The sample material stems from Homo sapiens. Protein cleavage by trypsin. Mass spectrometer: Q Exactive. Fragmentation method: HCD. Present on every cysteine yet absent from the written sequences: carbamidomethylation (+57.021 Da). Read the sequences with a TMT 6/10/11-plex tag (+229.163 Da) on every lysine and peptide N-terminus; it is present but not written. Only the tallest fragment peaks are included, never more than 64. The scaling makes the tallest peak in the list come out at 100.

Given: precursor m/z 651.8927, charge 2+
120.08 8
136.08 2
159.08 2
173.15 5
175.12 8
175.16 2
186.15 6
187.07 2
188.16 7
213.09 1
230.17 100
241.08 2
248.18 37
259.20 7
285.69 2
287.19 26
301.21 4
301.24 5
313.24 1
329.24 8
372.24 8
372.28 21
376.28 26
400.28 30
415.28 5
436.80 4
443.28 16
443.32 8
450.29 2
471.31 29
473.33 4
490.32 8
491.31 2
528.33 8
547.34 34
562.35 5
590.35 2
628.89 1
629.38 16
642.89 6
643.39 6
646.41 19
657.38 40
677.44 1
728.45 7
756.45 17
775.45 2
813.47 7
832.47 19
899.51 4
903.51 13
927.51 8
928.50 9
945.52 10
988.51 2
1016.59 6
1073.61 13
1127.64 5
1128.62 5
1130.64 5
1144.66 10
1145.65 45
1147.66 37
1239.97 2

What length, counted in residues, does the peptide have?
9 residues in total.

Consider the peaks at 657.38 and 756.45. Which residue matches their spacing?
Delta = 99.07; match: valine (V) (residue mass 99.07).

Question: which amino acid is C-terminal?
That is lysine (K).

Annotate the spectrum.
* 376.28 = y1
* 490.32 = y2
* 547.34 = y3
* 646.41 = y4
* 775.45 = y5
* 832.47 = y6
* 903.51 = y7
* 1016.59 = y8
* 287.19 = b1
* 400.28 = b2
* 471.31 = b3
* 528.33 = b4
* 657.38 = b5
* 756.45 = b6
* 813.47 = b7
* 927.51 = b8
* 629.38 = y4-NH3
* 259.20 = a1
* 372.28 = a2
* 443.32 = a3
* 728.45 = a6
* 642.89 = prec-H2O++
* 159.08 = internal GE-CO
* 187.07 = internal GE
* 230.17 = cleaved tag
* 643.39 = prec-H2O++ M+1

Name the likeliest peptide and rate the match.
GLAGEVGNK
Chance of being right: 0.99
Close rivals: none